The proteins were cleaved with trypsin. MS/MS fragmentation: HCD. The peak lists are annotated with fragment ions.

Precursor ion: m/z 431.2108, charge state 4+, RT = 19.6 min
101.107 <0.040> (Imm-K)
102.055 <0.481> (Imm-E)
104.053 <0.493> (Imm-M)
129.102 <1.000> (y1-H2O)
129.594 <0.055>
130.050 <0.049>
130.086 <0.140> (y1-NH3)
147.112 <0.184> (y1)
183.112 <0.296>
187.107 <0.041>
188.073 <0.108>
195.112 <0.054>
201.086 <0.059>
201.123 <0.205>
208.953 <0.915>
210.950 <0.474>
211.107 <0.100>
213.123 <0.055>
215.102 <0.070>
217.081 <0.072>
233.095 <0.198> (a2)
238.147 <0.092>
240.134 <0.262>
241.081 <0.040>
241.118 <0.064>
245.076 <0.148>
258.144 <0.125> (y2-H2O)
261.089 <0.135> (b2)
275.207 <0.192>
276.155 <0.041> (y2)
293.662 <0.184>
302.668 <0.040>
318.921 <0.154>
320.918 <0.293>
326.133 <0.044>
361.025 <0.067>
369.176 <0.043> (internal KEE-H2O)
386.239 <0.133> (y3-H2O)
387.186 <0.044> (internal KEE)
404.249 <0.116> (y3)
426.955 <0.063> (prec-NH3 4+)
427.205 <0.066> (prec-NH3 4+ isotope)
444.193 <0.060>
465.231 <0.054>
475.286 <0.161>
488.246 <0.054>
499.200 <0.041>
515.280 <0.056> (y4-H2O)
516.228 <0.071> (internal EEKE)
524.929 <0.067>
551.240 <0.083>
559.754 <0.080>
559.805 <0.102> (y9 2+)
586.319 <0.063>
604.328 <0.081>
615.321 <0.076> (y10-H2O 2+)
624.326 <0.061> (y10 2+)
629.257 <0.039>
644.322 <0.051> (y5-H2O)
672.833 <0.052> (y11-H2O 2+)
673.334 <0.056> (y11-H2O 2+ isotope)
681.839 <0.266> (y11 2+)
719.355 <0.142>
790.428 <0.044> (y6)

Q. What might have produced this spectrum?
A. MEVDEAEKKEEKEK
How sure: 99%

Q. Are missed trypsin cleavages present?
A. Yes; the enzyme missed 3, after K8, K9 and K12.

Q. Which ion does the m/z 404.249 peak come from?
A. The signal at m/z 404.249 corresponds to y3, namely the last 3 residues (KEK), charge 1+.